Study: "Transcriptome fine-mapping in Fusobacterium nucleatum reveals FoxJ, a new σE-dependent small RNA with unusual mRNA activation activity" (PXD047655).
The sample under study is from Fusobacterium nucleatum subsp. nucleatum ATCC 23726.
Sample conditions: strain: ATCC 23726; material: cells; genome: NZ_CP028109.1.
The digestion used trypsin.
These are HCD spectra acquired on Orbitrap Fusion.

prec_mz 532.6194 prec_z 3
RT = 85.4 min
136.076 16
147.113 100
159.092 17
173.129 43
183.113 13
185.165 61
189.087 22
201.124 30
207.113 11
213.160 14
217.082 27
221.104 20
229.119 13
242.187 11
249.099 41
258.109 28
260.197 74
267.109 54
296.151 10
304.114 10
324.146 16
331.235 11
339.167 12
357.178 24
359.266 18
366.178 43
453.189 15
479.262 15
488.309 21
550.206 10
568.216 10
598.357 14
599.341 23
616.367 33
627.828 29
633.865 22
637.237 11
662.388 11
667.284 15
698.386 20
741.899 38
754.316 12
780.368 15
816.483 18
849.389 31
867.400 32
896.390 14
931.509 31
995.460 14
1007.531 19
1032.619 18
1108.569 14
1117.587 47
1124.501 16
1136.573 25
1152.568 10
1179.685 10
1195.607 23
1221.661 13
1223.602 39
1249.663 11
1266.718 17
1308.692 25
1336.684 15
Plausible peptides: {"IVEHWDSIQEVIK": "confident, 99%"}
Formula: C73H114N18O22 | Theoretical neutral mass: 1594.8355 Da | Precursor error: +0.5 ppm | Intensity explained: 47% | Bonds covered: 11 of 12 | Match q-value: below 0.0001 | Protein: SnoaL-like polyketide cyclase (HMPREF0397_0535, D5RBF0) | Protein positions: 108-120 | Residues whose order the peaks leave open: I1-V2
Interpreted peaks: 147.113 (y1); 260.197 (y2); 359.266 (y3); 488.309 (y4); 616.367 (y5); 816.483 (y7); 931.509 (y8); 1117.587 (y9); 627.828 (y10²⁺); 213.160 (b2); 479.262 (b4); 780.368 (b6); 867.400 (b7); 242.187 (y2-H2O); 598.357 (y5-H2O); 599.341 (y5-NH3); 849.389 (b7-H2O); 185.165 (a2); 339.167 (internal-QEV-H2O); 357.178 (internal-QEV); 366.178 (internal-VEH); 453.189 (internal-EHW); 568.216 (internal-EHWD); 159.092 (imm. W)